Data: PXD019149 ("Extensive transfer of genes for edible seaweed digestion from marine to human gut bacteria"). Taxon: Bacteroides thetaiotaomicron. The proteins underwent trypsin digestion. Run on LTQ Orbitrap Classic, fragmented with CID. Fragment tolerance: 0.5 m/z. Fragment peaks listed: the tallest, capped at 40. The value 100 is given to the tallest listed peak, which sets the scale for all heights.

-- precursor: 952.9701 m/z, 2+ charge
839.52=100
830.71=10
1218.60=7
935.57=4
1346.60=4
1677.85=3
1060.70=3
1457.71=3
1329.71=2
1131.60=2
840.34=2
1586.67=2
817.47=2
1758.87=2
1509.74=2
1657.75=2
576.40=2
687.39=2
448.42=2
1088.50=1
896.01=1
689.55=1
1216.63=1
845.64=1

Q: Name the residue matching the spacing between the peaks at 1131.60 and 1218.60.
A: The distance between the peaks is 87.00, which fits the residue mass of serine (S), 87.03.

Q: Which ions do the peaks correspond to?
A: 576.40 is y5; 817.47 is y7 +QL; 1060.70 is y9 +NE; 1131.60 is y10 +A; 1218.60 is y11 +S; 1346.60 is y12 +Q; 1509.74 is y13 +Y; 1677.85 is y15 +PA; 839.52 is y15^2+; 687.39 is b6; 1088.50 is b10; 1216.63 is b11 +Q; 1457.71 is b13 +LQ; 1586.67 is b14 +E; 1657.75 is b15 +A; 1758.87 is b16 +T; 830.71 is y15-H2O^2+

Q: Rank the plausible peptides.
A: NIPAYQSANEQLQEATK
Match probability: 99%
Lower-ranked matches: -

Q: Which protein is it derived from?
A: OmpH family outer membrane protein (KQP68_04960, A0ABD7U8Y4), residues 34 to 50; number of other genes with the same peptide: 3.